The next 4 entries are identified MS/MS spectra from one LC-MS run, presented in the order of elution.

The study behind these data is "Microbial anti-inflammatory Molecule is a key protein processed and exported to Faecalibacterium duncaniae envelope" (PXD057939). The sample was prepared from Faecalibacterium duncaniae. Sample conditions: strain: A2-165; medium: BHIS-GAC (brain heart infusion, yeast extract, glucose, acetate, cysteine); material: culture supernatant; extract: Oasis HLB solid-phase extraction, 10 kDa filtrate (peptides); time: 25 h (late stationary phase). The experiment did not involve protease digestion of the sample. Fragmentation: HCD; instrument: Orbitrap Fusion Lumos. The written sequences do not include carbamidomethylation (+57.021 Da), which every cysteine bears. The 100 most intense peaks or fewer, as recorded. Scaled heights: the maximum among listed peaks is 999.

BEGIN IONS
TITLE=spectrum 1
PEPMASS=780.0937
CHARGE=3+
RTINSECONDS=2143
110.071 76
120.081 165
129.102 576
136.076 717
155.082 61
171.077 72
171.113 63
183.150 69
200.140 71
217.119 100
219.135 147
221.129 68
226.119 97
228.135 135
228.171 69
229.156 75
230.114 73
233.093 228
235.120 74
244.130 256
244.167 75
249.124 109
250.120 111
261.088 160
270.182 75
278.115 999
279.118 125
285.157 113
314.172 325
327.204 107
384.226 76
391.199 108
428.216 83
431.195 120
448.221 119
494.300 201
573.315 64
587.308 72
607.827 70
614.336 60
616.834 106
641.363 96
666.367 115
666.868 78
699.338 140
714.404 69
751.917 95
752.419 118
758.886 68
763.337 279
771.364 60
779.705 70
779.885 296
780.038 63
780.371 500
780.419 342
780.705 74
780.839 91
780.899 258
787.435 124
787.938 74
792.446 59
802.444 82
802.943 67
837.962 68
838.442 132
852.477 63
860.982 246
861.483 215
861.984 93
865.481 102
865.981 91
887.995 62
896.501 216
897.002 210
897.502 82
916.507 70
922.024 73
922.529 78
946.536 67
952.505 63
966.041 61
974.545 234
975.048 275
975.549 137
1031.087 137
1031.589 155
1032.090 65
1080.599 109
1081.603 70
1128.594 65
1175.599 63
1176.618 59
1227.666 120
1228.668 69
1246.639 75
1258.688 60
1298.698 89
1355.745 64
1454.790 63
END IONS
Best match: YNLGVAPTKNTVKETEVKFTV (confident, 99%)
Chemical formula: C106H172N26O33; Calculated monoisotopic mass: 2337.2580 Da; Precursor mass error: +0.5 ppm; Matched intensity: 45%; Bonds covered: 9 of 20; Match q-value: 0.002; Protein: Microbial anti-inflammatory molecule (FAEPRAA2165_01342, C7H4X2); Precursor neutral mass: 2337.259 Da
Assigned peaks: F immonium (120.08); Y immonium (136.08); y2 (219.14); int(GVA) (228.14); a2 (250.12); b2-17 (261.09); int(LGV) (270.18); b2 (278.12); b2 13C (279.12); int(NLG) (285.16); int(PTK) (327.20); int(NLGV) (384.23); b3 (391.20); b4-17 (431.20); b4 (448.22); y4 (494.30); int(PTKNTV) (641.36); y15-17(2+) (852.48); y15(2+) (860.98); y15(2+) 13C (861.48); y15(2+) 13C2 (861.98); y16-17(2+) (888.00); y16(2+) (896.50); y16(2+) 13C (897.00); y16(2+) 13C2 (897.50); y8 (952.51); y18-17(2+) (966.04); y18(2+) (974.55); y18(2+) 13C (975.05); y18(2+) 13C2 (975.55); y19(2+) (1031.09); y19(2+) 13C (1031.59); y19(2+) 13C2 (1032.09); y9 (1080.60); y9 13C (1081.60); b12 (1258.69)

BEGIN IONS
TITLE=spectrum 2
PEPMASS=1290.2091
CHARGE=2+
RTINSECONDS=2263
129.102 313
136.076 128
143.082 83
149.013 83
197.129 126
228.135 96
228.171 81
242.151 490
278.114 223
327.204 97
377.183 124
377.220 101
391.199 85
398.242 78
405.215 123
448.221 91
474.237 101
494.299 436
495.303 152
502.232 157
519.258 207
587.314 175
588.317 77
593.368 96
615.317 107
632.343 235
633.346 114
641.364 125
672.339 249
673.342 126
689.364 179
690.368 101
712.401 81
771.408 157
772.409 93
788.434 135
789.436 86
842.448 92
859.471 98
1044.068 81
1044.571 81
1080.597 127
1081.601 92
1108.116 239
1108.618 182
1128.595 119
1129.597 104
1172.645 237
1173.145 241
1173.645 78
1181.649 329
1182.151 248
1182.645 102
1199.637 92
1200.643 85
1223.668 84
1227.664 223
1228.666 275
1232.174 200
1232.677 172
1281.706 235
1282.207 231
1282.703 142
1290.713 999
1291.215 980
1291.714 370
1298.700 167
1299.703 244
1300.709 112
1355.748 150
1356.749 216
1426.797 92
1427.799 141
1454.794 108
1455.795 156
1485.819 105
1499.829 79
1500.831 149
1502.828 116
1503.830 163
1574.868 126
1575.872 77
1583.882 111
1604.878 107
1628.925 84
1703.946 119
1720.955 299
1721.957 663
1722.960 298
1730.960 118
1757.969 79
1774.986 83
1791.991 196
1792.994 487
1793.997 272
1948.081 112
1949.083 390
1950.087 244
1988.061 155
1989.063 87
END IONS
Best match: AAVYNLGVAPTKNTVKETEVKFTV (confident, 98%)
Chemical formula: C117H191N29O36; Calculated monoisotopic mass: 2578.4007 Da; Precursor mass error: +1.2 ppm; Matched intensity: 38%; Bonds covered: 12 of 23; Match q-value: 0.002; Protein: Microbial anti-inflammatory molecule (FAEPRAA2165_01342, C7H4X2); Precursor neutral mass: 2578.404 Da
Assigned peaks: Y immonium (136.08); b2 (143.08); int(GVA) (228.14); b3 (242.15); int(PTK) (327.20); int(VYN) (377.18); a4 (377.22); int(YNL) (391.20); int(APTK) (398.24); b4 (405.22); int(AVYN) (448.22); y4 (494.30); y4 13C (495.30); b5-17 (502.23); b5 (519.26); y5 (593.37); b6-17 (615.32); b6 (632.34); b6 13C (633.35); int(PTKNTV) (641.36); b7-17 (672.34); b7-17 13C (673.34); b7 (689.36); b7 13C (690.37); b8-17 (771.41); b8-17 13C (772.41); b8 (788.43); b8 13C (789.44); b9-17 (842.45); b9 (859.47); y9 (1080.60); y9 13C (1081.60); b22-17(2+) (1172.65); b22-17(2+) 13C (1173.15); b22-17(2+) 13C2 (1173.65); prec-17(2+) (1281.71); prec-17(2+) 13C (1282.21); prec-17(2+) 13C2 (1282.70); b13 (1299.70); b13 13C (1300.71); b15 (1499.83); y15 (1720.96); y16 (1791.99); y18 (1948.08)

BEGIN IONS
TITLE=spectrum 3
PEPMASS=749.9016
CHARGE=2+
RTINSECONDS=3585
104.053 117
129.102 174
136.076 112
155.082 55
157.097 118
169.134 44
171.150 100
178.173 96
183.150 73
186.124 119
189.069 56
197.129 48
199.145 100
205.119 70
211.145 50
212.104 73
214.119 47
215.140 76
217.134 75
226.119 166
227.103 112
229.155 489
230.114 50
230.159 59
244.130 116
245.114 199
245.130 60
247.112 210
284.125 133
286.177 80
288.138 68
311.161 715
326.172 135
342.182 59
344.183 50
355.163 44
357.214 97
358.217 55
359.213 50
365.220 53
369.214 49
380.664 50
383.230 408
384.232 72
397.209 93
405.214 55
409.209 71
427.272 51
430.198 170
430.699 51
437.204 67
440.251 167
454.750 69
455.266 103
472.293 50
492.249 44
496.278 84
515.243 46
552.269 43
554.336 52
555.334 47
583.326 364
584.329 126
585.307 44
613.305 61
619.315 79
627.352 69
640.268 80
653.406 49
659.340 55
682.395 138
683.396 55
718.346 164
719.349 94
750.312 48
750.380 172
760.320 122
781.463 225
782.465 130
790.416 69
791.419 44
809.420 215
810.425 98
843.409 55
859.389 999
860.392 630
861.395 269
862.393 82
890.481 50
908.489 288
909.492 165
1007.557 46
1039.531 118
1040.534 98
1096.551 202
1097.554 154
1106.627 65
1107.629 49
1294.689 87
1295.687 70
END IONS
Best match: VVPPFLQPEVMGVS (fairly confident, 90%)
Chemical formula: C70H111N15O19S; Calculated monoisotopic mass: 1497.7901 Da; Precursor mass error: -1.0 ppm; Matched intensity: 12%; Bonds covered: 6 of 13; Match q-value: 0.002; Protein: Beta-casein (CSN2, P02666); Precursor neutral mass: 1497.789 Da
Assigned peaks: M immonium (104.05); a2 (171.15); b2 (199.15); y2 (205.12); y3-18 (244.13); y5 (492.25); b6 (653.41); y7 (718.35); y7 13C (719.35); b7 (781.46); b7 13C (782.47); b9 (1007.56); b10 (1106.63); b10 13C (1107.63); b12 (1294.69); b12 13C (1295.69)

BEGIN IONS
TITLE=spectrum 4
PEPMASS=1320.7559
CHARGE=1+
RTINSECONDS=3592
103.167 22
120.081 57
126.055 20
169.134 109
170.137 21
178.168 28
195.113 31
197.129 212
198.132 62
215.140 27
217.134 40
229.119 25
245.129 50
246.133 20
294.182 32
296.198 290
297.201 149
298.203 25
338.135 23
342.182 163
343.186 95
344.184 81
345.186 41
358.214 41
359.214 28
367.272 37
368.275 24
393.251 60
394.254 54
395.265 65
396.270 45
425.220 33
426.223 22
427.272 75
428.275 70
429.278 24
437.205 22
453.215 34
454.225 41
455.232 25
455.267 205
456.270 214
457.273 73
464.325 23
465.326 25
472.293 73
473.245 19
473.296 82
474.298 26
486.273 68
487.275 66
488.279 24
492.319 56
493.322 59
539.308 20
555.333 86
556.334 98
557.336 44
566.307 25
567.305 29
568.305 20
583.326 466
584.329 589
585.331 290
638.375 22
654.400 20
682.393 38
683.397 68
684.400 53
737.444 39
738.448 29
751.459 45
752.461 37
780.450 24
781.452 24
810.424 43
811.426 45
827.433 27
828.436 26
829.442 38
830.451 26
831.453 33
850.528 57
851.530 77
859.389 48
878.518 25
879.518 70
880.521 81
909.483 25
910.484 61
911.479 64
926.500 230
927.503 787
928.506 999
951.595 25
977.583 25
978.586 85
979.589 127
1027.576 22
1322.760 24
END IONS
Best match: PVVVPPFLQPEV (confident, 98%)
Chemical formula: C65H101N13O16; Calculated monoisotopic mass: 1319.7489 Da; Precursor mass error: -0.2 ppm; Matched intensity: 17%; Bonds covered: 5 of 11; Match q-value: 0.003; Protein: Beta-casein (CSN2, P02666); Precursor neutral mass: 1319.749 Da
Assigned peaks: F immonium (120.08); a2 (169.13); a2 13C (170.14); b2 (197.13); b2 13C (198.13); y2-18 (229.12); b3 (296.20); y3 (344.18); y3 13C (345.19); a4 (367.27); b4 (395.27); a5 (464.33); b5 (492.32); y7-18 (811.43); y7 (829.44); y7 13C (830.45); y8-17 (909.48); y8 (926.50); b9 (977.58)